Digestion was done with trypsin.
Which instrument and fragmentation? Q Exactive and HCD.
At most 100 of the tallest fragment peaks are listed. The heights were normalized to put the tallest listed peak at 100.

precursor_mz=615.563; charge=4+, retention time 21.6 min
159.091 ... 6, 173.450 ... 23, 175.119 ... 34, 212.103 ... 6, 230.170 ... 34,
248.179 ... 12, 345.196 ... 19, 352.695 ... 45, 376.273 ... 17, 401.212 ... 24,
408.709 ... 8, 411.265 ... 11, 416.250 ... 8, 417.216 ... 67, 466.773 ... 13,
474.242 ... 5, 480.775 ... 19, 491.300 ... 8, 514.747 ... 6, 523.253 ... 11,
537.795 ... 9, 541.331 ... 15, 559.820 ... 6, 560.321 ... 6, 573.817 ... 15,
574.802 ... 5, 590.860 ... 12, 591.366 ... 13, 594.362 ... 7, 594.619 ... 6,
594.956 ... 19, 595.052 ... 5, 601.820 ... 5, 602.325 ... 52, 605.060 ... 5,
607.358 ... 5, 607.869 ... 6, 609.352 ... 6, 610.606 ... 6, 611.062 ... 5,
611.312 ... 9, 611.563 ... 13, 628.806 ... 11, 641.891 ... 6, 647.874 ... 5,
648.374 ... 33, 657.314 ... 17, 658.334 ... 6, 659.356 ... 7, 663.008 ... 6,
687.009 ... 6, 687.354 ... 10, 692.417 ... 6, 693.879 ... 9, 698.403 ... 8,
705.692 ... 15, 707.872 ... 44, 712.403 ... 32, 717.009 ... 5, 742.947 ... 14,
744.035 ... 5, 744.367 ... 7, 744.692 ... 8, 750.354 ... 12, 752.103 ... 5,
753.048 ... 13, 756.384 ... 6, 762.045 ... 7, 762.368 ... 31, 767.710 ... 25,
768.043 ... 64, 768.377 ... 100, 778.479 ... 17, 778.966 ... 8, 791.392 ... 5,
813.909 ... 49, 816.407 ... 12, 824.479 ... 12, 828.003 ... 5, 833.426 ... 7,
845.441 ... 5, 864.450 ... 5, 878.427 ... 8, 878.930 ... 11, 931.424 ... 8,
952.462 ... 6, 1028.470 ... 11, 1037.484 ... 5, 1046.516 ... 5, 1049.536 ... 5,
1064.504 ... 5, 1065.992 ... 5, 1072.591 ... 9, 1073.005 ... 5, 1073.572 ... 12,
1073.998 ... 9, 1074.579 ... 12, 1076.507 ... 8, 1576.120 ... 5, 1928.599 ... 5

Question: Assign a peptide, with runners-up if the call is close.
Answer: (tmt)-DEK(tmt)EWGPNPDEFRPER - 0.99

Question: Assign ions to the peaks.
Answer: [(175.119, "y1+"), (401.212, "y3+"), (352.695, "y5++"), (833.426, "y6+"), (417.216, "y6++"), (523.253, "y8++"), (628.806, "y10++"), (657.314, "y11++"), (750.354, "y12++"), (705.692, "y15+++"), (345.196, "b1+"), (474.242, "b2+"), (416.250, "b3++"), (480.775, "b4++"), (573.817, "b5++"), (602.325, "b6++"), (707.872, "b8++"), (756.384, "b9++"), (813.909, "b10++"), (878.427, "b11++"), (687.009, "b13+++"), (762.368, "b15+++"), (687.354, "y5-NH3+"), (816.407, "y6-NH3+"), (408.709, "y6-NH3++"), (931.424, "y7-NH3+"), (1028.470, "y8-NH3+"), (514.747, "y8-NH3++"), (611.062, "precursor-H2O++++"), (611.312, "precursor-NH3++++"), (212.103, "internal PN"), (159.091, "imm(W)"), (230.170, "cleaved tag"), (611.563, "precursor-NH3++++ isotope"), (878.930, "b11++ isotope")]